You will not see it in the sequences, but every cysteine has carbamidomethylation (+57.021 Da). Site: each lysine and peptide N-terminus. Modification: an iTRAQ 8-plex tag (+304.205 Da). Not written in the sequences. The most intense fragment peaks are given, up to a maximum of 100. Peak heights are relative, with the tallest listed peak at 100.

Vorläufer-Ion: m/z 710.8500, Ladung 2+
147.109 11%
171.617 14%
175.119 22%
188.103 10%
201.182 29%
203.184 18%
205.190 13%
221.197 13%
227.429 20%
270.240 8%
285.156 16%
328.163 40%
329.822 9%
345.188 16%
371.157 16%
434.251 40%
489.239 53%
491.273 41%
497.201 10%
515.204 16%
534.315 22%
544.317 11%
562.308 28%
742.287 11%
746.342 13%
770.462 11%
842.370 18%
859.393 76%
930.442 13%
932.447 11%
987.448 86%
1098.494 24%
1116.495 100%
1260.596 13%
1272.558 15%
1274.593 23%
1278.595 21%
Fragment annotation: 175.119 -> y1+, 328.163 -> y3-NH3+, 345.188 -> y3+, 371.157 -> P(ox)GAE internal, 434.251 -> b1+, 489.239 -> y5+, 491.273 -> b2+, 534.315 -> a3+, 562.308 -> b3+, 746.342 -> y8+, 842.370 -> y9-NH3+, 859.393 -> y9+, 930.442 -> y10+, 932.447 -> b7+, 987.448 -> y11+
Sequence: EGAP(ox)GAEGSP(ox)GR
Confidence: medium, 75%

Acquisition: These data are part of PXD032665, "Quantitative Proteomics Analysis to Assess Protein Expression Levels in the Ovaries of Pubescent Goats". Source species: Capra hircus. Recorded for this sample: strain: Anhui white goat; material: ovary; itraq mix: prepubertal and pubertal ovaries. Digest: trypsin. What were the spectra measured on? Q Exactive HF.